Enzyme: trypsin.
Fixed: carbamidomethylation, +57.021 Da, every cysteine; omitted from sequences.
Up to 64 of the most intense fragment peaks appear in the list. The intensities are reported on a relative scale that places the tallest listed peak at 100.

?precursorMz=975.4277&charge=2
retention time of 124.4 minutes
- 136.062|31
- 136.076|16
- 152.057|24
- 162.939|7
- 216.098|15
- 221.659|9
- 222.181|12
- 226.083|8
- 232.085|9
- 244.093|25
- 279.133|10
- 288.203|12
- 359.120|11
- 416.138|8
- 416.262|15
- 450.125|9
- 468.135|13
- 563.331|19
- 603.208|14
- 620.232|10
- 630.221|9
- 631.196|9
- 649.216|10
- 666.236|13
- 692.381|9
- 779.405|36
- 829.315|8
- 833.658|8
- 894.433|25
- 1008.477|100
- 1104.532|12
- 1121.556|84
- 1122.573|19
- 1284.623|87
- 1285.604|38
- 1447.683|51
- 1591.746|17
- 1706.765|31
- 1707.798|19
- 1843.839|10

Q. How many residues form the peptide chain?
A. 16 amino acid residues.

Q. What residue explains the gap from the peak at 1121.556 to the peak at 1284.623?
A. Measured gap 163.067 versus residue mass 163.063: a match to tyrosine (Y).

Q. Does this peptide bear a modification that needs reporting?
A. No, none to report.

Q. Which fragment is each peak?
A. 288.203 (y2), 416.262 (y3), 563.331 (y4), 779.405 (y6), 894.433 (y7), 1008.477 (y8), 1121.556 (y9), 1284.623 (y10), 1447.683 (y11), 1591.746 (y13), 1706.765 (y14), 244.093 (b2), 359.120 (b3), 416.138 (b4), 666.236 (b6), 1104.532 (y9-NH3), 226.083 (b2-H2O), 649.216 (b6-NH3), 216.098 (a2), 136.076 (Imm-Y)

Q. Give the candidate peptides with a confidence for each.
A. NEDGSYYLNDSEFQLR
P(correct): 99%

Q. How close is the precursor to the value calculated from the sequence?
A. A theoretical m/z of 975.4292 puts the error at -1.6 ppm.

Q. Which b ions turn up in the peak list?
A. b2, b3, b4 and b6.

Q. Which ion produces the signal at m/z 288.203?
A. At m/z 288.203 the ion is y2, which denotes the last 2 residues (LR), charge 1+.